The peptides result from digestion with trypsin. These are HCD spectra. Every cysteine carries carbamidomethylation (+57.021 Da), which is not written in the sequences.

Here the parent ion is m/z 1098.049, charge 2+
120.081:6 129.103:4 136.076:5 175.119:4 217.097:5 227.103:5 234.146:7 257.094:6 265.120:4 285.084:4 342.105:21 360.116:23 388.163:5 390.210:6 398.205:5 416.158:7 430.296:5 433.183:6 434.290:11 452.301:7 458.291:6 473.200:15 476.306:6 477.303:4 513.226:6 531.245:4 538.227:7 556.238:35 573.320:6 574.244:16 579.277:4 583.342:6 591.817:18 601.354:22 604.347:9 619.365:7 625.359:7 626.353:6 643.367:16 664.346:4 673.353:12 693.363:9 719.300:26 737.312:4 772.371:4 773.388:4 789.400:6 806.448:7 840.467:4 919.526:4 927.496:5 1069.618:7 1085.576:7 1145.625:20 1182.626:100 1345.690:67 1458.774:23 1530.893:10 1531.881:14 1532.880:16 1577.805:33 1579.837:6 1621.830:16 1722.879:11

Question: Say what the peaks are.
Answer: 136.08 is imm. Y | 175.12 is y1 | 265.12 is internal-TY | 285.08 is b3-H2O | 342.11 is b4-H2O | 360.12 is b4 | 390.21 is y4 | 473.20 is b5 | 556.24 is b6-H2O | 574.24 is b6 | 591.82 is y12++ | 604.35 is y6 | 664.35 is y13-H2O++ | 673.35 is y13++ | 719.30 is b7-H2O | 737.31 is b7 | 840.47 is y8 | 927.50 is y9 | 1085.58 is y11 | 1182.63 is y12 | 1345.69 is y13 | 1458.77 is y14 | 1621.83 is y15 | 1722.88 is y16

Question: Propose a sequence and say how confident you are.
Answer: [Carbamyl]-DGSGLTYIYPGTSHVTLGGTR [90%]

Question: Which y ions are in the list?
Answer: y1, y4, y6, y8, y9, y11, y12, y13, y14, y15 and y16.

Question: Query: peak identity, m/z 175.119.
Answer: The signal at m/z 175.119 corresponds to y1, namely the last residue (R), charge 1+.

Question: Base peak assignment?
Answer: Ion: y12. m/z: 1182.626. Corresponds to the last 12 residues (PGTSHVTLGGTR), charge 1+.

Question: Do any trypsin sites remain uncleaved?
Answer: None present.